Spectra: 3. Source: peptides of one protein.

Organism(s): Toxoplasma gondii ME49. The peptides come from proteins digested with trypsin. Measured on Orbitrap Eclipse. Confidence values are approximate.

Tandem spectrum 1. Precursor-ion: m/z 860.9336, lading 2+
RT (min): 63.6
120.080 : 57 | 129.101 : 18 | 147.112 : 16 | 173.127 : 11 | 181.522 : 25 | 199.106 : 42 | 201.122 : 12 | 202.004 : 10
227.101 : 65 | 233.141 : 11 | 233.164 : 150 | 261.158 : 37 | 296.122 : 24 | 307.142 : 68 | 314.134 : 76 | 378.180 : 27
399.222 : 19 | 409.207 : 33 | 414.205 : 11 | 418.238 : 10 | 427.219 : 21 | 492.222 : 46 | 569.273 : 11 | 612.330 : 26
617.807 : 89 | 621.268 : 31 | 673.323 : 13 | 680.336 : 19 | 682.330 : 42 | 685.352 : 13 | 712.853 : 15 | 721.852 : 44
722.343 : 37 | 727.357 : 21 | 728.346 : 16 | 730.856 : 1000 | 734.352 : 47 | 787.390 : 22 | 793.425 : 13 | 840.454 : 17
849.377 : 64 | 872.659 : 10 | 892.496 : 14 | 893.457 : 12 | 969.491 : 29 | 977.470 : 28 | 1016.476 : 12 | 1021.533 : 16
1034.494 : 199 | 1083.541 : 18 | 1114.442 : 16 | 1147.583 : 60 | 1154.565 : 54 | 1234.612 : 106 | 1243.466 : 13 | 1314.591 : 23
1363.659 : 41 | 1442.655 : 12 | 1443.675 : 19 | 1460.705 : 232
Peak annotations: y1 147.112, y2 307.142, y3 378.180, y4 492.222, y5 621.268, y6 734.352, y7 849.377, y8 977.470, y9 1034.494, y10 1147.583, y11 1234.612, y11 2+ 617.807, y12 1363.659, y12 2+ 682.330, y13 1460.705, y13 2+ 730.856, y14 2+ 787.390, b2 261.158, y1-H2O 129.101, y9-H2O 1016.476, y12-H2O 2+ 673.323, y13-NH3 1443.675, y13-H2O 2+ 721.852, y13-NH3 2+ 722.343, b9-H2O 969.491, a2 233.164, internal SI-CO 173.127, internal PE-CO 199.106, internal SI 201.122, internal PE 227.101, internal PES-H2O 296.122, internal PES 314.134, internal IPES 427.219, F immonium 120.080
Sequence: FIPESIGKDIENAC[Carbamidomethyl]K (0.99)

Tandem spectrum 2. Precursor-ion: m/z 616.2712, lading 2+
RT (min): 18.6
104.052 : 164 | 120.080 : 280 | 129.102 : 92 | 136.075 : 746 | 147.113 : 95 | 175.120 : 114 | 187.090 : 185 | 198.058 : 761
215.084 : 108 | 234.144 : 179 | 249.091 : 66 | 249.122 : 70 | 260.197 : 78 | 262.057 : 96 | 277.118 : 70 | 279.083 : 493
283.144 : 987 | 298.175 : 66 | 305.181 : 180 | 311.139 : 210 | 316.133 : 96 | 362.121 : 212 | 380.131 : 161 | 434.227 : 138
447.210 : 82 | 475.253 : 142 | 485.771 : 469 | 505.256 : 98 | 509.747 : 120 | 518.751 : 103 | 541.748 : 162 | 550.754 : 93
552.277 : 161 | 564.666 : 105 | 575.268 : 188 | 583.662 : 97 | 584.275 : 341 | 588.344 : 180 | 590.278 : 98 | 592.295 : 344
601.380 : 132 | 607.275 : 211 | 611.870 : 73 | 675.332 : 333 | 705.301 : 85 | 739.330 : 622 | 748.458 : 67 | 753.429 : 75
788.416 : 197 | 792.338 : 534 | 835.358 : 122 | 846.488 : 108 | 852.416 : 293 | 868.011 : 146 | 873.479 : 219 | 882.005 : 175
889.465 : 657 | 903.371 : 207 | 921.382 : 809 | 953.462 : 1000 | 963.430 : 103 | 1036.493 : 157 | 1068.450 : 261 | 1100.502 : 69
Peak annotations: y1 147.113, y2 234.144, y3 305.181, y4 434.227, y5 505.256, y6 592.295, y7 739.330, y8 852.416, y9 953.462, y10 1100.502, y10 2+ 550.754, b2 279.083, b3 380.131, y1-H2O 129.102, y6-NH3 575.268, y7-CH4SO 675.332, y8-CH4SO 788.416, y9-CH4SO 889.465, y10-CH4SO 1036.493, y10-CH4SO 2+ 518.751, y10-H2O 2+ 541.748, b2-CH4SO 215.084, b3-CH4SO 316.133, b3-H2O 362.121, p-CH4SO 2+ 584.275, p-H2O 2+ 607.275, M immonium 104.052
Sequence: MM[Oxidation]TIM[Oxidation]SAEASK (0.98)
Probable co-eluting peptide: YFESDDAQEK, 2+, precursor 616.26. Ions: b2 311.139, y4 475.253, y5 590.278, y6 705.301, y7 792.338, y8 921.382, y9 1068.450

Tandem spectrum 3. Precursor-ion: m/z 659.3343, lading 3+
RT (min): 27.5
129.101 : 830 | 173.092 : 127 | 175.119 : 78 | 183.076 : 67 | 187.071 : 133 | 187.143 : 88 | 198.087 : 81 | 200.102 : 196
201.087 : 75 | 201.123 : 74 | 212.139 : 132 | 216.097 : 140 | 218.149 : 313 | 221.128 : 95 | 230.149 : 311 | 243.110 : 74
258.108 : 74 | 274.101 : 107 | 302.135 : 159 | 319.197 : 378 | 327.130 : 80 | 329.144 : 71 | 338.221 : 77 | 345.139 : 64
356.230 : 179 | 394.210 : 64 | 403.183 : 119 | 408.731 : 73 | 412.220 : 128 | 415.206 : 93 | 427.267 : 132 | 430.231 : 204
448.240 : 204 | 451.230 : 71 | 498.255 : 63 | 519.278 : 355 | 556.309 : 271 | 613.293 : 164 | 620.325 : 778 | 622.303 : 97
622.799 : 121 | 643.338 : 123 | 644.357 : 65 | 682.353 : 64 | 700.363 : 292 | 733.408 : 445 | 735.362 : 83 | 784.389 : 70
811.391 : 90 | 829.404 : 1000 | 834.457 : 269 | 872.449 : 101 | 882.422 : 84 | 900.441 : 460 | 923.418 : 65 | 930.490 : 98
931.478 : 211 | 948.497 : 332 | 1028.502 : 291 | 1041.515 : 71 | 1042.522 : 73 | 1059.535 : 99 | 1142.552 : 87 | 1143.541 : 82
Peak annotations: y2 218.149, y3 319.197, y4 448.240, y5 519.278, y6 620.325, y7 733.408, y8 834.457, y9 948.497, b3 356.230, b4 427.267, b5 556.309, b6 643.338, b7 700.363, b8 829.404, b8 2+ 415.206, b9 900.441, b10 1028.502, b11 1142.552, b12 2+ 622.303, y2-NH3 201.123, y4-H2O 430.231, y8-H2O 2+ 408.731, y9-H2O 930.490, y9-NH3 931.478, y10-NH3 1059.535, b3-H2O 338.221, b7-H2O 682.353, b8-H2O 811.391, b12-H2O 2+ 613.293, a9 872.449, internal TA 173.092, internal AE-H2O 183.076, internal GE 187.071, internal NT-H2O 198.087, internal QA 200.102, internal AE 201.087, internal TK-H2O 212.139, internal NT 216.097, internal TK 230.149, internal QN 243.110, internal GEA 258.108, internal ESG 274.101, internal TAE 302.135, internal QAE 329.144, internal AESG 345.139, internal TAET 403.183
Sequence: KVQAESGEAQNTLTAETKA (0.99)

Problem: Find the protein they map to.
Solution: Small ribosomal subunit protein eS1 (RPS3A, A0A125YZM9).

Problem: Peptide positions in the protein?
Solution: MMTIMSAEASK (168-178), FIPESIGKDIENACK (188-202), KVQAESGEAQNTLTAETKA (241-259).

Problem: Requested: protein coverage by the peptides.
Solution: Covered residues: 45/259 (17%).